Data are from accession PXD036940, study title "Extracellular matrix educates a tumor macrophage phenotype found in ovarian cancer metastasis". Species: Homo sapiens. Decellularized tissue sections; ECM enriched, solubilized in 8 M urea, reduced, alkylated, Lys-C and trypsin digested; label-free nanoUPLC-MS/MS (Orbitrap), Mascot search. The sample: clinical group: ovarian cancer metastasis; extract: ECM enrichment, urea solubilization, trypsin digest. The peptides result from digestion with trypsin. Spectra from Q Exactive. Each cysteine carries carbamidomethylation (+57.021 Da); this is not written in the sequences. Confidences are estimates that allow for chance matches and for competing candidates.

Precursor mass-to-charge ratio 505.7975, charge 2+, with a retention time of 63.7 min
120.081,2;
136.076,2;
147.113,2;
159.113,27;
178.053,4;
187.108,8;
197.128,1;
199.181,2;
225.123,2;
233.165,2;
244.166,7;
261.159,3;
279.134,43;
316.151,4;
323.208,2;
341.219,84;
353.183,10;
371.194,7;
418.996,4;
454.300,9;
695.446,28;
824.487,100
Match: SVELQLPPK (confidence 99%)
Elemental formula: C46H79N11O14
Error: -0.3 ppm
Explained intensity: 81%
Cleavages seen: 6 of 8
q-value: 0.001
Residues the ladder does not order: S1-V2, L4-Q5
Annotated peaks: 824.487 y7 | 341.219 y3 | 695.446 y6 | 159.113 a2 | 353.183 int. ELQ-18 | 454.300 y4 | 187.108 b2 | 244.166 y2 | 371.194 int. ELQ | 316.151 b3 | 323.208 y3-18 | 147.113 y1